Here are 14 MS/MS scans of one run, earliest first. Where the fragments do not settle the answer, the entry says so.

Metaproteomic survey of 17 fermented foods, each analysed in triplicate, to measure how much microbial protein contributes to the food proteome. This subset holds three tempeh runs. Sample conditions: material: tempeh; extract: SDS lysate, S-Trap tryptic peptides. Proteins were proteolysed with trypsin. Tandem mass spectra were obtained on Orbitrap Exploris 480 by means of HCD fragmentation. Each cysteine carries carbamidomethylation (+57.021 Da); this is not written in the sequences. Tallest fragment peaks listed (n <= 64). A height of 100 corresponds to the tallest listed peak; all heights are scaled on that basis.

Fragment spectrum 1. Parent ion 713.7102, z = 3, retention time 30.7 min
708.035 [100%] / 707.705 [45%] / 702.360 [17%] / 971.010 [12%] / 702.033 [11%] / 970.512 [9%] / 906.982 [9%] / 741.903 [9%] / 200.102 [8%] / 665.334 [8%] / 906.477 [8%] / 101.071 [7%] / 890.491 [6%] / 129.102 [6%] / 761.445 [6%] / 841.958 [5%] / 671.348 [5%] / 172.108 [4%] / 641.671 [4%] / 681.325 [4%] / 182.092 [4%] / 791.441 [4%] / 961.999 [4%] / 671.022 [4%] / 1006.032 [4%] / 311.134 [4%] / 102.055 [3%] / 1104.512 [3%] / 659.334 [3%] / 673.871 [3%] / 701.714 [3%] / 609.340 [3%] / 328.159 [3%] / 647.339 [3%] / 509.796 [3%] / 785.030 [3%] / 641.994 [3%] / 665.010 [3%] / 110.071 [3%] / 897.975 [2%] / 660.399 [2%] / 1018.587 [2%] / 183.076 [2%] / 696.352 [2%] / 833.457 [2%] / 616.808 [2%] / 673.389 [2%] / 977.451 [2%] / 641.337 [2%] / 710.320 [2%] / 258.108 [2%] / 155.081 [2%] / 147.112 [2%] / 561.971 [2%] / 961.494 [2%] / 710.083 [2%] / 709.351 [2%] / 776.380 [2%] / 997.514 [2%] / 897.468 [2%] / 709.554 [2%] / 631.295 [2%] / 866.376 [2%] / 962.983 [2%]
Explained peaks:
mz,ion
708.035,prec-NH3 3+
707.705,prec-H2O 3+
971.010,y17 2+ isotope
970.512,y17 2+
906.982,y16 2+ isotope
741.903,y13 2+
200.102,b2
906.477,y16 2+
101.071,a1
890.491,y8
129.102,y1-H2O
761.445,y7
841.958,y15 2+
172.108,a2
681.325,b12-NH3 2+
182.092,b2-H2O
791.441,y14 2+
961.999,y17-NH3 2+
671.022,y18 3+
1006.032,y18 2+
311.134,b3-NH3
102.055,imm E
1104.512,b10-NH3
609.340,y11 2+
328.159,b3
647.339,y17 3+
509.796,y9 2+
110.071,imm H
897.975,y16-NH3 2+
660.399,y6
1018.587,y9
183.076,b2-NH3
833.457,y15-NH3 2+
616.808,b11-NH3 2+
258.108,internal-QE
147.112,y1
961.494,y17-H2O 2+
776.380,b7-H2O
997.514,y18-NH3 2+
897.468,b16 2+
Candidates:
1. QAQETVHQAQKETATK(+14.02)AQK: strong
Elemental formula: C89H151N29O32 | Precursor neutral mass: 2138.109 Da

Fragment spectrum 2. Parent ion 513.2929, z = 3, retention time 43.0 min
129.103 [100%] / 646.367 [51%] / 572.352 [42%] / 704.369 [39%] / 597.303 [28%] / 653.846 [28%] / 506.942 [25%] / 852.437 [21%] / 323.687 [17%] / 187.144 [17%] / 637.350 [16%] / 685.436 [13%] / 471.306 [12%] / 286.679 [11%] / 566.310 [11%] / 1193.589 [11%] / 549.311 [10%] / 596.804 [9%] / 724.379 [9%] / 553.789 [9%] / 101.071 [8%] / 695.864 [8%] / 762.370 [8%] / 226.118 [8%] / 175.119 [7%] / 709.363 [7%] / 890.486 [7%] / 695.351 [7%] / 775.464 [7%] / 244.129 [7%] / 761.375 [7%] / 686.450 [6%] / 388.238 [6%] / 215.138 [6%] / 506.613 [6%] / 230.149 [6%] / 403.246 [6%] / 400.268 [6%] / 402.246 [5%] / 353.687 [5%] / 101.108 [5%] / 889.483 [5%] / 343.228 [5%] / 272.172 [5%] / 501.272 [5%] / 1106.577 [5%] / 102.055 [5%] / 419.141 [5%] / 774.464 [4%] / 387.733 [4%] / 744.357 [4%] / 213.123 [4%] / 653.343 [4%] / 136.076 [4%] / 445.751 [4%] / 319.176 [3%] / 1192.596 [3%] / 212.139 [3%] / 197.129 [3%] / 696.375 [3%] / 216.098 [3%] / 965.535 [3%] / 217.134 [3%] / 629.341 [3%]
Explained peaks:
mz,ion
572.352,y5
852.437,b7
637.350,b5
685.436,y6
471.306,y4
286.679,y5 2+
566.310,b4
724.379,b6
101.071,imm Q
175.119,y1
403.246,b3
400.268,y3
353.687,b6-H2O 2+
101.108,imm K
272.172,y2
136.076,imm Y
319.176,b5 2+
965.535,b8
Candidates:
1. RVFYASQITAKPR isolated at M+1: very strong
Elemental formula: C70H113N21O18 | Precursor neutral mass: 1536.857 Da (M+1 peak)

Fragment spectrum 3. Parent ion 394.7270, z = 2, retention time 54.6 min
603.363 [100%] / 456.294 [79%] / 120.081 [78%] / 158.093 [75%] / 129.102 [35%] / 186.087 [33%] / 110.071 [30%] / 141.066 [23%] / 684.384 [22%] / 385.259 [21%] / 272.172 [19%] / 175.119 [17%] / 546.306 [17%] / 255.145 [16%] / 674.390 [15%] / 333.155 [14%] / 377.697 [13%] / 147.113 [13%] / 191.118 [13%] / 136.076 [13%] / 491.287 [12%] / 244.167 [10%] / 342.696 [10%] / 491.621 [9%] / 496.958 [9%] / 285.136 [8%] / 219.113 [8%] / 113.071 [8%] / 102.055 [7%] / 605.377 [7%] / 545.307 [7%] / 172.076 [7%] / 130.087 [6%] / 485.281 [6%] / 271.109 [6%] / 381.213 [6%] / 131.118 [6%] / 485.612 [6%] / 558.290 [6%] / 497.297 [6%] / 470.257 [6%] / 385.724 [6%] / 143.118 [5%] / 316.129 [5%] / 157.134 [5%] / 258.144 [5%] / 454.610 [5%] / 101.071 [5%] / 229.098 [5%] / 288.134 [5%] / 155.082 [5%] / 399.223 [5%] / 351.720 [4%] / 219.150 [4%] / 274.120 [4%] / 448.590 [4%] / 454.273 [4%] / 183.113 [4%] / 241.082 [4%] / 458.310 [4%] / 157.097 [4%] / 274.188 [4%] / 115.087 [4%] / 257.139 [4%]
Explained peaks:
mz,ion
603.363,y5
456.294,y4
120.081,imm F
158.093,a2
186.087,b2
385.259,y3
272.172,y2
175.119,y1
255.145,y2-NH3
333.155,b3
191.118,internal-AF-CO
219.113,internal-AF
385.724,prec-H2O 2+
316.129,b3-NH3
Candidates:
1. NAFALPR: very strong
Elemental formula: C36H57N11O9 | Precursor neutral mass: 787.439 Da

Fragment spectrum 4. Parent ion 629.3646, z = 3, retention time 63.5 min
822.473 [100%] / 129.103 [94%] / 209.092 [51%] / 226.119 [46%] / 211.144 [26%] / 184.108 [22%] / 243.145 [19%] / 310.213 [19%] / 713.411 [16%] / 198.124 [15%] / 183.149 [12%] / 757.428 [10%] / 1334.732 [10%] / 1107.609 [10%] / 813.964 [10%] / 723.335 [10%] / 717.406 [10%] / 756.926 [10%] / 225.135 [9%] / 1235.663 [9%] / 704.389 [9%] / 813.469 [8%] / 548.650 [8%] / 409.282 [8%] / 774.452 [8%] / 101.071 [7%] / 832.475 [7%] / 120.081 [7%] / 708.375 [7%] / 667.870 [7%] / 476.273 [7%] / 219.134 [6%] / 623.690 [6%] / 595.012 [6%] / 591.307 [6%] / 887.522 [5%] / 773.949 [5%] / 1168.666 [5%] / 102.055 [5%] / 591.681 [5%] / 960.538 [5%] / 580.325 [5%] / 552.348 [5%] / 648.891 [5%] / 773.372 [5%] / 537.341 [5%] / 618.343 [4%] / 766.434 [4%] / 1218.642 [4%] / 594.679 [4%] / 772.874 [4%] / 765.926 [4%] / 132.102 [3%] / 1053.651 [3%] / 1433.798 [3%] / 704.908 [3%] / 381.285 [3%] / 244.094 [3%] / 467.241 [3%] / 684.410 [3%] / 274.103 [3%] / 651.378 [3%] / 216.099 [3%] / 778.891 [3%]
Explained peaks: no ion series assigned
Candidates: unknown
Precursor neutral mass: 1885.072 Da

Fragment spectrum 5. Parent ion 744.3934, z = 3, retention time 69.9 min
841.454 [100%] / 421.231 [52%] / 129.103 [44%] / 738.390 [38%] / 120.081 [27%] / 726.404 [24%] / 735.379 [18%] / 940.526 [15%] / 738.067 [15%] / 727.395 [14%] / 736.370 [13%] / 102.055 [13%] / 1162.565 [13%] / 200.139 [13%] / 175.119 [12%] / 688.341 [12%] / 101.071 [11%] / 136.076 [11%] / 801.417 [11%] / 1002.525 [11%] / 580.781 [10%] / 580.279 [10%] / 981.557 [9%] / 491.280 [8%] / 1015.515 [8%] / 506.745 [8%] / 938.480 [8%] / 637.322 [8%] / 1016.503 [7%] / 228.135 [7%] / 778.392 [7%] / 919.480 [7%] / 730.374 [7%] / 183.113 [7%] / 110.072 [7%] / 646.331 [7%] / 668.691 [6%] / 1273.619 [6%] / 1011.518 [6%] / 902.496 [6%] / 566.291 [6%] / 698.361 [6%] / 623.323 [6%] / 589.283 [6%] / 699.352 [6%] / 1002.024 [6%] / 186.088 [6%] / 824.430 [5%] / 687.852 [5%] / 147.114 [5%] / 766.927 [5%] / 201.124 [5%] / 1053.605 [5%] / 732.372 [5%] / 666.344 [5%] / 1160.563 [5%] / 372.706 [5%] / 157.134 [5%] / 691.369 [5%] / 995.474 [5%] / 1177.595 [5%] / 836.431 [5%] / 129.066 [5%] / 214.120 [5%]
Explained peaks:
mz,ion
841.454,y7
421.231,y7 2+
738.390,prec-NH3 3+
120.081,imm F
735.379,b13-NH3 2+
940.526,y8
102.055,imm E
200.139,a2
175.119,y1
101.071,a1
1002.525,y17 2+ isotope
580.781,b10-NH3 2+
580.279,b10-H2O 2+
506.745,b9-H2O 2+
637.322,b11-NH3 2+
228.135,b2
778.392,b7-H2O
1273.619,b11-NH3
589.283,b10 2+
699.352,b6
1002.024,y17 2+
824.430,y7-NH3
1053.605,y9
372.706,y6 2+
Candidates:
1. QVKNN(+0.98)NPFSFLVPPKESQR isolated at M+1: weak
2. QVKNNN(+0.98)PFSFLVPPKESQR isolated at M+1: very weak
Precursor neutral mass: 2230.158 Da (M+1 peak)

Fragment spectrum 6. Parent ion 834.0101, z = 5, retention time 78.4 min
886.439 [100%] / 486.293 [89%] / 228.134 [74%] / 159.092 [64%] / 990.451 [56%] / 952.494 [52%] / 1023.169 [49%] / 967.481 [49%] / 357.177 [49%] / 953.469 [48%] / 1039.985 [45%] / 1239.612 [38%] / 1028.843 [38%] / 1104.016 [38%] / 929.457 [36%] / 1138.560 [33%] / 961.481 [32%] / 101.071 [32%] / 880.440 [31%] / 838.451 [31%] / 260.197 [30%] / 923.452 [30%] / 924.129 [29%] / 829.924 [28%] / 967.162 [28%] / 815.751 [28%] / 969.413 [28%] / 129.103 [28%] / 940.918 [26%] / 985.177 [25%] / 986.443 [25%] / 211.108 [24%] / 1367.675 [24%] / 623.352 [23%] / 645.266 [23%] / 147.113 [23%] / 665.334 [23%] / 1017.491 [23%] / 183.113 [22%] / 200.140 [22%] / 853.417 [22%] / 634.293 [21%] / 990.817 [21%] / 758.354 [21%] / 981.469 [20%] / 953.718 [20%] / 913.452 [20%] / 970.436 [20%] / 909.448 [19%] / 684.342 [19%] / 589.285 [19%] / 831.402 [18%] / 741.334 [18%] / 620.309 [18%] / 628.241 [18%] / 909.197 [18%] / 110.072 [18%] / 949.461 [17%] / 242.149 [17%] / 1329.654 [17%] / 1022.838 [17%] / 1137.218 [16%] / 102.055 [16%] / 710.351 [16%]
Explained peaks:
mz,ion
886.439,y23 3+
486.293,y4
228.134,b2
159.092,imm W
952.494,y8
1023.169,y27 3+
357.177,b3
953.469,y17-H2O 2+
1239.612,y10
929.457,y24 3+
1138.560,y9
101.071,imm Q
838.451,y7
260.197,y2
967.162,y25 3+
815.751,y21 3+
969.413,b8-NH3
129.103,y1-H2O
986.443,b8
211.108,b2-NH3
1367.675,y11
623.352,y5
645.266,b5
147.113,y1
200.140,a2
990.817,y26 3+
758.354,b6
684.342,y11 2+
741.334,b6-NH3
620.309,y10 2+
628.241,b5-NH3
110.072,imm H
242.149,internal-QL
102.055,imm E
Candidates:
1. LNECQLNNLN(-17.03)ALEPDHRVESEGGLIQTWNSQHPELK: weak
2. LNECQLN(-17.03)NLNALEPDHRVESEGGLIQTWNSQHPELK: very weak
3. LNECQLNN(-17.03)LNALEPDHRVESEGGLIQTWNSQHPELK: very weak
The fragments leave the site open.
Precursor neutral mass: 4165.014 Da

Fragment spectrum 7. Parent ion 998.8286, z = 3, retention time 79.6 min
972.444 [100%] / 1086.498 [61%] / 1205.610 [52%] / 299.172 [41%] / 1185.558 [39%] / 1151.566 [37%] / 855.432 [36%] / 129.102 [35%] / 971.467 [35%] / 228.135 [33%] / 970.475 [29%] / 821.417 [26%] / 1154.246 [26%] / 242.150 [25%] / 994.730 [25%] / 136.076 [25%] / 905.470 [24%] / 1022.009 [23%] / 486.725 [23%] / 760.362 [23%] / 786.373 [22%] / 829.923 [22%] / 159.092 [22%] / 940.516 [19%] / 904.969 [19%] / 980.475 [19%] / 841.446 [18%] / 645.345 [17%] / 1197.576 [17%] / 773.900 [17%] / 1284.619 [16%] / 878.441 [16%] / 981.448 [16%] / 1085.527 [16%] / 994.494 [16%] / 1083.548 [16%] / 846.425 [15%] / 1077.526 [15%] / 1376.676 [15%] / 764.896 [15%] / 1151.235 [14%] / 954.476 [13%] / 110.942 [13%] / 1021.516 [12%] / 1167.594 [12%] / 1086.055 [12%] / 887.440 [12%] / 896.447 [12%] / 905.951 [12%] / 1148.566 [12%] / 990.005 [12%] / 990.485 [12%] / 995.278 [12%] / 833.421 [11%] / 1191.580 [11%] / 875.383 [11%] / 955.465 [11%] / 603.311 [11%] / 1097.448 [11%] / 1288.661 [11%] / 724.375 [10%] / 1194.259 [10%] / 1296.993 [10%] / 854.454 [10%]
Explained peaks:
mz,ion
972.444,y8
1086.498,y9
1185.558,y10
855.432,b16 2+
242.150,b2
136.076,imm Y
905.470,b17 2+ isotope
486.725,y8 2+
760.362,y6
940.516,b9
904.969,b17 2+
841.446,b8
773.900,b15 2+
1284.619,y11
846.425,b16-H2O 2+
1376.676,y25 2+
764.896,b15-H2O 2+
896.447,b17-NH3 2+
875.383,y7
Candidates:
1. LQSGDALRVPSGTTYYVVNPDNNEN(+0.98)LR isolated at M+1: strong
Elemental formula: C128H201N37O46 | Precursor neutral mass: 2993.464 Da (M+1 peak)

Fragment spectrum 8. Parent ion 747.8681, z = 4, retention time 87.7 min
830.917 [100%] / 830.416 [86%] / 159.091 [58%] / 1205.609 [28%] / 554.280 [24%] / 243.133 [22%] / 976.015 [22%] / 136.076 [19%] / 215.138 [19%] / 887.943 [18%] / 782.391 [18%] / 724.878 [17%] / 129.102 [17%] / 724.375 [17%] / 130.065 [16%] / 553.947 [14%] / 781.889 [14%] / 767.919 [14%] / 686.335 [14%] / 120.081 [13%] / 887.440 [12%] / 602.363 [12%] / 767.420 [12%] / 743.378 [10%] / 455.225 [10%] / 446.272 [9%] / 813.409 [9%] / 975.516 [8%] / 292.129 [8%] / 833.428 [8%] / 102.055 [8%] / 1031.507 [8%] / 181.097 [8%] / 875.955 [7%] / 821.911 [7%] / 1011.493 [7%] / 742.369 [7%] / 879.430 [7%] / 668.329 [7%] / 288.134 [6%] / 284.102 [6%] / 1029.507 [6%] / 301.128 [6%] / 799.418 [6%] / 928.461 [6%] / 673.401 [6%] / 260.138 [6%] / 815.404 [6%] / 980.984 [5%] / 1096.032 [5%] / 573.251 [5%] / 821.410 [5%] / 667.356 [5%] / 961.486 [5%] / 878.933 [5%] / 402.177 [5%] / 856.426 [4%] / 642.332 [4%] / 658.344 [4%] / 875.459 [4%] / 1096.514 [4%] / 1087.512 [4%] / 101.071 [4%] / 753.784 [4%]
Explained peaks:
mz,ion
830.917,y15 2+ isotope
830.416,y15 2+
159.091,imm W
1205.609,y11
554.280,y15 3+ isotope
243.133,b2
215.138,a2
887.943,y16 2+ isotope
782.391,y14 2+ isotope
724.878,y13 2+ isotope
724.375,y13 2+
553.947,y15 3+
781.889,y14 2+
686.335,b7
120.081,imm F
887.440,y16 2+
602.363,y6
455.225,internal-PN(+0.98)NK
446.272,y4
833.428,y8
102.055,imm E
821.911,y15-NH3 2+
1011.493,b10-H2O
879.430,y16-NH3 2+ isotope
668.329,b7-H2O
288.134,internal-TW
1029.507,b10
301.128,internal-WN
799.418,b8
928.461,b9
673.401,y7
260.138,internal-TW-CO
573.251,b6
821.410,y15-H2O 2+
667.356,y12 2+
961.486,y9
878.933,y16-NH3 2+
402.177,internal-TWN
658.344,y12-H2O 2+
101.071,imm Q
Candidates:
1. IESEGGLIETWNPN(+0.98)NKPFQCAGVALSR: moderate
2. IESEGGLIETWNPNN(+0.98)KPFQCAGVALSR: very weak
The fragments leave the site open.
Precursor neutral mass: 2987.443 Da

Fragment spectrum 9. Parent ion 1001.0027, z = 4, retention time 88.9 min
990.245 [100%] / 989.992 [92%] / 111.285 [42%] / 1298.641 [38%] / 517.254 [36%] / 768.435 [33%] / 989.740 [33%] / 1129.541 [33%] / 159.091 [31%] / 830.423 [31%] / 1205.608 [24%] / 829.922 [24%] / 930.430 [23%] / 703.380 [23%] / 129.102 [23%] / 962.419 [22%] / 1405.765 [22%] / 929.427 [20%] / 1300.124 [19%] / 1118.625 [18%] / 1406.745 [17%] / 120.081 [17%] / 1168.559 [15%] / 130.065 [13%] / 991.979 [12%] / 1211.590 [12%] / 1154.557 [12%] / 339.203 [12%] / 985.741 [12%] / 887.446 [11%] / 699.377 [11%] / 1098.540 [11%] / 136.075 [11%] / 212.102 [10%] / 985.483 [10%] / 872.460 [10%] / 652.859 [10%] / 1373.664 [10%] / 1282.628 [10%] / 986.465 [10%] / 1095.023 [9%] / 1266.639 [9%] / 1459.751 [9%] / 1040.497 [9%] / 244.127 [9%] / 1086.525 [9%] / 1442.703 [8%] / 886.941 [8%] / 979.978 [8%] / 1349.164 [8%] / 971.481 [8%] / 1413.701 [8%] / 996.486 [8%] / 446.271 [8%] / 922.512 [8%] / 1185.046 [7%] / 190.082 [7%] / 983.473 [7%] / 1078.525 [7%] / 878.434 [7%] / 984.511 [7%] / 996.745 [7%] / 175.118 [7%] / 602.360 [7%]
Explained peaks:
mz,ion
1298.641,y23 2+
517.254,y4
768.435,b8
1129.541,y20 2+
159.091,imm W
703.380,b14 2+
962.419,y8
1405.765,b14
929.427,y16-NH3 2+
1118.625,b12
1406.745,b27 2+
339.203,internal-PIQ
652.859,b13 2+
1266.639,y23-CH4SO 2+
1349.164,y24 2+
922.512,b10
1185.046,y21-NH3 2+
1078.525,y29 3+
996.745,prec-NH3 4+
175.118,y1
Candidates:
1. GIRVN(+0.98)GVAPGPVWTPIQPASKPAEM(+15.99)IQNLGCEVPMNR: moderate
Precursor neutral mass: 3999.982 Da

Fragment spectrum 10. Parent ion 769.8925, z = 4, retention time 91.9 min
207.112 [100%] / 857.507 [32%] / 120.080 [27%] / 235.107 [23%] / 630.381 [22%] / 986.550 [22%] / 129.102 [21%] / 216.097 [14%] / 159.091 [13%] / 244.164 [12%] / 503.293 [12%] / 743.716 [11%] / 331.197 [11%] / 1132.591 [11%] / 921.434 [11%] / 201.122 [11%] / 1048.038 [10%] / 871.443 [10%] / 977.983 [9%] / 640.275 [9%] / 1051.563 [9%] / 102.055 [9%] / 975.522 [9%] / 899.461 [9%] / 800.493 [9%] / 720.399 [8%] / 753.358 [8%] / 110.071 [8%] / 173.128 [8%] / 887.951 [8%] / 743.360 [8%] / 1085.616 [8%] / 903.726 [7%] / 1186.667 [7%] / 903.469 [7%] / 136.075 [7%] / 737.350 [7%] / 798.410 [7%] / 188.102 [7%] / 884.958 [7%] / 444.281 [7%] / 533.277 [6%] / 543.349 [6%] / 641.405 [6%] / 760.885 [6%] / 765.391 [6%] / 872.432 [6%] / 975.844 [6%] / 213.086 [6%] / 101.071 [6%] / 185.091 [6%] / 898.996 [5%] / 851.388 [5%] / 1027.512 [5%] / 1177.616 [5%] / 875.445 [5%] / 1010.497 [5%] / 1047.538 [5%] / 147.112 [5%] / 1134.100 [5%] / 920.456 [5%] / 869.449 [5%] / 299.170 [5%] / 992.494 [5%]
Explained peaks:
mz,ion
120.080,imm F
129.102,y1-H2O
1048.038,y19-NH3 2+
102.055,imm E
720.399,y13 2+
110.071,imm H
884.958,y16 2+
641.405,y6
765.391,prec-NH3 4+
851.388,b7
1047.538,y19-H2O 2+
147.112,y1
920.456,b24 3+
Candidates:
1. HINEEEVLTEISLEKDVDGFHPLNIGK isolated at M+1: very weak
2. HIN(+0.98)EEEVLTEISLEKDVDGFHPLNIGK: very weak
A deamidated peptide is hard to tell from a heavier isotope of the unmodified one.
Precursor neutral mass: 3075.541 Da (M+1 peak)

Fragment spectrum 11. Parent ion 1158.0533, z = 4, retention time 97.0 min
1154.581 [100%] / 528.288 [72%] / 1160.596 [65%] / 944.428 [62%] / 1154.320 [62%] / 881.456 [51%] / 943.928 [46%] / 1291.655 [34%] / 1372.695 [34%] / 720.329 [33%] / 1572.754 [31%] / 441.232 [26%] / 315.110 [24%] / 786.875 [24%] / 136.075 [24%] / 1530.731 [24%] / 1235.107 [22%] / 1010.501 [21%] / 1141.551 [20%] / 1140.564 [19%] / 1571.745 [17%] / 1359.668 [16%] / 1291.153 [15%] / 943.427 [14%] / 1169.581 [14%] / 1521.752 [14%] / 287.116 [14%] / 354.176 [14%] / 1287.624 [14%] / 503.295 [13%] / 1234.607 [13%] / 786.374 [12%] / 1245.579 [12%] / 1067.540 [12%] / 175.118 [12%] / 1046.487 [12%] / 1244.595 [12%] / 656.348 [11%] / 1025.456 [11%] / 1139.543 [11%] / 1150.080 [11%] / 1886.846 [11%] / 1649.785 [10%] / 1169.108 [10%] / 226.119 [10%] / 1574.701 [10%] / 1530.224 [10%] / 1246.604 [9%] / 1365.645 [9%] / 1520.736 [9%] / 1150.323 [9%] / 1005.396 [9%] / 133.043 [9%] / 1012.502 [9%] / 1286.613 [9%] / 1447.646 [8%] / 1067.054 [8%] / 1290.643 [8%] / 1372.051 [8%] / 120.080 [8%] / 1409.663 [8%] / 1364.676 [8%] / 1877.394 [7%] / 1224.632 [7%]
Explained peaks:
mz,ion
528.288,y4
881.456,y7
1291.655,b23 2+ isotope
720.329,b6
1572.754,y13 isotope
441.232,y7 2+
315.110,internal-PGC
136.075,imm Y
1235.107,b22 2+ isotope
1010.501,y8
1140.564,b20 2+
1571.745,y13
1291.153,b23 2+
943.427,y16 2+
1521.752,b13 isotope
354.176,internal-PQQ
1287.624,y10 isotope
1234.607,b22 2+
786.374,y13 2+
175.118,y1
1244.595,b11
656.348,y5
1139.543,y9
1649.785,b14
1520.736,b13
133.043,imm C(cam)
1286.613,y10
120.080,imm F
Candidates:
1. RPSYTN(+0.98)GPQEIYIQ(+0.98)QGKGIFGMIYPGCPSTFEEPQQPQQR: moderate
2. RPSYTN(+0.98)GPQEIYIQQ(+0.98)GKGIFGMIYPGCPSTFEEPQQPQQR: very weak
3. RPSYTN(+0.98)GPQ(+0.98)EIYIQQGKGIFGMIYPGCPSTFEEPQQPQQR: very weak
The fragments leave the site open.
Precursor neutral mass: 4628.184 Da

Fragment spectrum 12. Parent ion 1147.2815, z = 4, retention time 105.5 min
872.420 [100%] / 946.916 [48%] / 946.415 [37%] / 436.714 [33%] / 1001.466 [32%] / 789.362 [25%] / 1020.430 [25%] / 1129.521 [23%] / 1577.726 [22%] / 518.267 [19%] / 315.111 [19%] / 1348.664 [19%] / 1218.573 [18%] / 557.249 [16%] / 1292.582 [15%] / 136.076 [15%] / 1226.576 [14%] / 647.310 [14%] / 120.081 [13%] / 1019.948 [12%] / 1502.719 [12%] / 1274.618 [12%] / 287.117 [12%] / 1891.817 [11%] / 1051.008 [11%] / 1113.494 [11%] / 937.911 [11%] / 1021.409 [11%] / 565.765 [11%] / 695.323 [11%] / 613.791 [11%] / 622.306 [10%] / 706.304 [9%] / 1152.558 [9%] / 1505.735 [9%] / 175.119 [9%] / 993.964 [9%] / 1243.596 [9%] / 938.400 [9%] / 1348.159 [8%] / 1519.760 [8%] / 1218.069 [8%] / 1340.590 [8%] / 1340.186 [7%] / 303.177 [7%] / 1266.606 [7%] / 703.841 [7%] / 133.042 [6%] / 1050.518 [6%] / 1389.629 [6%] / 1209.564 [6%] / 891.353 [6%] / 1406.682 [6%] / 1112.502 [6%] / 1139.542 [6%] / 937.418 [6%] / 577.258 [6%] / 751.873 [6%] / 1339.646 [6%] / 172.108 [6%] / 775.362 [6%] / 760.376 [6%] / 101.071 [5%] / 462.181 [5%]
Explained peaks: no ion series assigned
Candidates: unidentified
Precursor neutral mass: 4585.097 Da

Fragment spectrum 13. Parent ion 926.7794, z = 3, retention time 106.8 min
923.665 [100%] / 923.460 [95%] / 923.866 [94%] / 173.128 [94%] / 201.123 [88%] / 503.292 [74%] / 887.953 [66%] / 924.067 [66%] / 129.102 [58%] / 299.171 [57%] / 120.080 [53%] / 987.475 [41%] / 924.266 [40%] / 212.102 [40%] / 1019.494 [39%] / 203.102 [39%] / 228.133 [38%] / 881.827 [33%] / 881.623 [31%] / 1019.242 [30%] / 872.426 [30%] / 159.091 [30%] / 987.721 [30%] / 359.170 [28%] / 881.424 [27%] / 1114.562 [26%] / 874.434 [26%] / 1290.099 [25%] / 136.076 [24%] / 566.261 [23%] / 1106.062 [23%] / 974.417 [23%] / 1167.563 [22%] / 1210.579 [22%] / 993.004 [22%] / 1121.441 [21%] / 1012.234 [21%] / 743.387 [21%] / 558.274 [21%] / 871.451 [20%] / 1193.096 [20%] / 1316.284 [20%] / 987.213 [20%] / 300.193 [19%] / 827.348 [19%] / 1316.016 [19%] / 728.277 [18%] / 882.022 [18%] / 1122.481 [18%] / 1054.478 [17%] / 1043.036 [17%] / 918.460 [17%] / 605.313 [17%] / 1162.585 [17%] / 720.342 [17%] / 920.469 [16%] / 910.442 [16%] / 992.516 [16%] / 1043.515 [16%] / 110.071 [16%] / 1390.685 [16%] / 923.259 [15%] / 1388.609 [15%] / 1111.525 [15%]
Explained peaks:
mz,ion
173.128,a2
201.123,b2
120.080,imm F
203.102,y2
974.417,y9
1121.441,y10
558.274,b5
300.193,b3
827.348,y8
728.277,y7
1054.478,y19 2+
1162.585,b10
110.071,imm H
1390.685,b12
1388.609,y13
Candidates:
1. TVVEEIFSKELDGPIM(+15.99)FVDDSHAPS: strong
Elemental formula: C123H188N28O43S | Precursor neutral mass: 2777.316 Da

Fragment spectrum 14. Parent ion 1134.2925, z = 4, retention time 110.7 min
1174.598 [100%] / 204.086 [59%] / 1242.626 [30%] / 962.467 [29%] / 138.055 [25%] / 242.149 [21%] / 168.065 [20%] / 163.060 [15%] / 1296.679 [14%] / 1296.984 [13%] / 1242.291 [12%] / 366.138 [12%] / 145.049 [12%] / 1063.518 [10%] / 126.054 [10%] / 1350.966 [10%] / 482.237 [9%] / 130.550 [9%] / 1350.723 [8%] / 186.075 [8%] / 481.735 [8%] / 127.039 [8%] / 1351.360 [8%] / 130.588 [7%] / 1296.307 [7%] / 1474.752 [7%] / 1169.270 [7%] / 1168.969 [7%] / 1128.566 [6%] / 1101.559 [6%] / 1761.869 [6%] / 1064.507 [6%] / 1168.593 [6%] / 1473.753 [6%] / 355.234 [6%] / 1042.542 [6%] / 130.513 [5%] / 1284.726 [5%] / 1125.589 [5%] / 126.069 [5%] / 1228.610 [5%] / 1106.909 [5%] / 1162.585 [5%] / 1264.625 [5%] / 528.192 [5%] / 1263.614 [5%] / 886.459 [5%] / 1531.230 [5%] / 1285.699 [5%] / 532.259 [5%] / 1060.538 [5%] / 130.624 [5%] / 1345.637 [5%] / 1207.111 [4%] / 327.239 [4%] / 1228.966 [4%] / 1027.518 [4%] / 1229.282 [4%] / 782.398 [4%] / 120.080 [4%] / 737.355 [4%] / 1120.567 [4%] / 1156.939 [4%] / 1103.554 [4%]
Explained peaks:
mz,ion
962.467,y8
242.149,b3
1063.518,y9
482.237,y8 2+ isotope
481.735,y8 2+
1474.752,y13 isotope
1473.753,y13
355.234,b4
1162.585,y10
1264.625,y11 isotope
1263.614,y11
1531.230,y26 2+
532.259,y9 2+
1345.637,b13
327.239,a4
120.080,imm F
737.355,y6
Candidates:
1. GALIFGDAPNNM(+15.99)QQFHN(+0.98)Q(+0.98)DIFHDLAFTPLTVTPQGEYNVR: very weak
2. GALIFGDAPNNM(+15.99)QQFHN(+0.98)QDIFHDLAFTPLTVTPQGEYNVR isolated at M+1: very weak
3. GALIFGDAPN(+0.98)NM(+15.99)QQFHN(+0.98)QDIFHDLAFTPLTVTPQGEYNVR: very weak
4. GALIFGDAPN(+0.98)N(+0.98)M(+15.99)QQFHNQDIFHDLAFTPLTVTPQGEYNVR: very weak
Precursor neutral mass: 4533.141 Da